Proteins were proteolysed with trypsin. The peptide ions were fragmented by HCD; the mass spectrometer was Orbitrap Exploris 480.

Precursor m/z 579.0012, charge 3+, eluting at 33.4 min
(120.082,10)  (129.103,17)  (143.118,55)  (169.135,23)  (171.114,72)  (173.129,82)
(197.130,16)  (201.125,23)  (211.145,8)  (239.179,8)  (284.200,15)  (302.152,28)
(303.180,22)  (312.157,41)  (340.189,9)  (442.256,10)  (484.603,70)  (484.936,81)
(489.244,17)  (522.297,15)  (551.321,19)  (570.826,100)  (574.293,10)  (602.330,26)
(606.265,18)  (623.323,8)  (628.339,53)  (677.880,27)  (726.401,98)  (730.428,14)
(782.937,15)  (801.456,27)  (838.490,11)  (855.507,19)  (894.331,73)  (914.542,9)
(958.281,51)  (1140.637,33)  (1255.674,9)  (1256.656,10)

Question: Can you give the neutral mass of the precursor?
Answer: From (m/z − 1.00728) × 3 we get 1733.982 Da.

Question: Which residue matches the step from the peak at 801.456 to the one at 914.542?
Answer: That is a gap of 113.086, so it matches leucine or isoleucine (L/I) (residue mass 113.084).

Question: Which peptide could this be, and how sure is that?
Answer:
  AVLPVDPELAKLADAGR (near certain)

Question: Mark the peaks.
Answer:
y3 303.180
y5 489.244
y6 602.330
y7 730.428
y8 801.456
y9 914.542
y10++ 522.297
y11 1140.637
y11++ 570.826
y12 1255.674
y12++ 628.339
y13++ 677.880
y14++ 726.401
y14+++ 484.603
y15++ 782.937
b2 171.114
b3 284.200
a2 143.118
int(PV-CO) 169.135
int(PV) 197.130
int(LP) 211.145
int(PVD) 312.157
int(PEL) 340.189
y14+++ isotope 484.936